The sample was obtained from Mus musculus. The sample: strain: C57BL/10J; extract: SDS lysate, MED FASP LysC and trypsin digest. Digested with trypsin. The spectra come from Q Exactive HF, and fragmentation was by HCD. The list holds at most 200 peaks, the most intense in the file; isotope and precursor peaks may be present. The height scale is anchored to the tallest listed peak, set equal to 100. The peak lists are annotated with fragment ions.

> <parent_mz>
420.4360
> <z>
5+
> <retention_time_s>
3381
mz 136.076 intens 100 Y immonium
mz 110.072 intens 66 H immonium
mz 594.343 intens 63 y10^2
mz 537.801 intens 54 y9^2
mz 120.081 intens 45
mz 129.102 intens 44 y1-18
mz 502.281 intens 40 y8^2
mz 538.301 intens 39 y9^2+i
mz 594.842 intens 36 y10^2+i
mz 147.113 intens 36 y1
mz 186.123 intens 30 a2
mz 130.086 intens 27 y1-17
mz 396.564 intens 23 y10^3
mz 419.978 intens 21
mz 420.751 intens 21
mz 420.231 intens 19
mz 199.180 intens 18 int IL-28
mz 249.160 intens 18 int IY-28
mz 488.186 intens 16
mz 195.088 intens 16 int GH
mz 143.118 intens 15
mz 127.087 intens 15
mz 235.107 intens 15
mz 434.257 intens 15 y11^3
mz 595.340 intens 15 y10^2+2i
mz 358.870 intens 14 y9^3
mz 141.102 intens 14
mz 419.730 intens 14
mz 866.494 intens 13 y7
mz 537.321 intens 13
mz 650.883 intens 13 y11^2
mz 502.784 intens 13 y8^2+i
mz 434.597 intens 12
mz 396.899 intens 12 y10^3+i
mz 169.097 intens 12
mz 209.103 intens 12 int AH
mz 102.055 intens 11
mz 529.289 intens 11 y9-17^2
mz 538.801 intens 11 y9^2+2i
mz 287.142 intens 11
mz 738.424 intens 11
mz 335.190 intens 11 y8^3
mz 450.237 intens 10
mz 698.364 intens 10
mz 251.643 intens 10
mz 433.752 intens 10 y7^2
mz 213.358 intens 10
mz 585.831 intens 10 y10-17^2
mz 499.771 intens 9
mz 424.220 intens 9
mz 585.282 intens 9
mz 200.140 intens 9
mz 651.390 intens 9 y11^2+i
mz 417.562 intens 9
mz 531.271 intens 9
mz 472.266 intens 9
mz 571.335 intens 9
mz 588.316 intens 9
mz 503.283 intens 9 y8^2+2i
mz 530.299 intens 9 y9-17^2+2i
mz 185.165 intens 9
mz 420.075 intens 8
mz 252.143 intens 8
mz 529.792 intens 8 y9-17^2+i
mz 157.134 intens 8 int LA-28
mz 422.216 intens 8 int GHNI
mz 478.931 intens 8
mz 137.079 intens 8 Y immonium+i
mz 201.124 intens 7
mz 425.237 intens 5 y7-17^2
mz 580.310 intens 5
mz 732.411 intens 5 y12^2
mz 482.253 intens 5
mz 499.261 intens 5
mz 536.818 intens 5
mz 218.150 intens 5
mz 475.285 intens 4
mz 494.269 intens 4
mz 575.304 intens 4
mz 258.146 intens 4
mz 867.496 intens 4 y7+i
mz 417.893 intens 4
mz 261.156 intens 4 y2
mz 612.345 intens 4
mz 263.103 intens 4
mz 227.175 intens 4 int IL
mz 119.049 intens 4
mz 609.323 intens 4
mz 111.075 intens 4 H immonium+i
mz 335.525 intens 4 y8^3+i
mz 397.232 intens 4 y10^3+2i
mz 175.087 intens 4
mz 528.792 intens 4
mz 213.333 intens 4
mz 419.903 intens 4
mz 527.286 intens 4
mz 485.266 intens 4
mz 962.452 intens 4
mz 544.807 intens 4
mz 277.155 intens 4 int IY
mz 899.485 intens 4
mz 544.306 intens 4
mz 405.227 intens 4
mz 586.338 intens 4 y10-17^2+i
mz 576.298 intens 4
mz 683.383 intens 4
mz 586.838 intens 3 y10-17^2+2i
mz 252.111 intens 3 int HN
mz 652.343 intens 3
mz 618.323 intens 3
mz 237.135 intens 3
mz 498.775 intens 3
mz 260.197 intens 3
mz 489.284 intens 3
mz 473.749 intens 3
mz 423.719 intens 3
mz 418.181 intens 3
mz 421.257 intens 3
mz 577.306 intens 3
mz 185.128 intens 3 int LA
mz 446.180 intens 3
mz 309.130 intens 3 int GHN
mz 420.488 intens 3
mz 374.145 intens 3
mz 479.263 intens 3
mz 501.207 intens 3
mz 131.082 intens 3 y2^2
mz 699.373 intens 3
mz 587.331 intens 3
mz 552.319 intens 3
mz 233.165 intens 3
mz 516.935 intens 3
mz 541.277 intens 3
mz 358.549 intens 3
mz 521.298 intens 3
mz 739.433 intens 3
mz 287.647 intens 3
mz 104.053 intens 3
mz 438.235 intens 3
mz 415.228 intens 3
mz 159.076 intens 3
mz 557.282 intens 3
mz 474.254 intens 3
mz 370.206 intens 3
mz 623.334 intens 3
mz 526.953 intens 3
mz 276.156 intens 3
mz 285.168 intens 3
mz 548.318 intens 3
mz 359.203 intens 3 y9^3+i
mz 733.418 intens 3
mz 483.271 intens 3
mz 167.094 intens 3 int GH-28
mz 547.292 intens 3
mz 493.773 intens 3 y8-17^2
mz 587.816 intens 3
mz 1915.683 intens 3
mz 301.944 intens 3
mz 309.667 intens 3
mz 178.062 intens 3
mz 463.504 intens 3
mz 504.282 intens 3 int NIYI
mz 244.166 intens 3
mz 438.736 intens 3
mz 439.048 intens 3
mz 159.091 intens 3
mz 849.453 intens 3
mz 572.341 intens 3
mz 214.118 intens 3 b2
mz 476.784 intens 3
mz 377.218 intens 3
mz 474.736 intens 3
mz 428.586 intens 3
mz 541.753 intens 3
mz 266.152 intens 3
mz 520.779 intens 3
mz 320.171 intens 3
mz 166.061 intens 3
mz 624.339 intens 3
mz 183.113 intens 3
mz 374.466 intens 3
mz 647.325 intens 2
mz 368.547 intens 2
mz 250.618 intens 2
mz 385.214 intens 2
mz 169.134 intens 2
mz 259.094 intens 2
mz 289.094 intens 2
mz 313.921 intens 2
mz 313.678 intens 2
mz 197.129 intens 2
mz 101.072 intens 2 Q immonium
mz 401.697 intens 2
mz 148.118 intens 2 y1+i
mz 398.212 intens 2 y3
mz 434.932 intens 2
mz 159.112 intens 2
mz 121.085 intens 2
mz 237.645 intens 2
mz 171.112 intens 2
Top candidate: NVGHNIYILAHQLARHNK (prob. 99%)
Modified residues: none | Precursor mass error: +4.4 ppm | Bond coverage: 10 of 17 | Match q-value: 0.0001 | Organism: Mus musculus | Observed mass: 2097.144 Da | Residues the ladder does not order: N1-V2, G3-I6, Q12-R15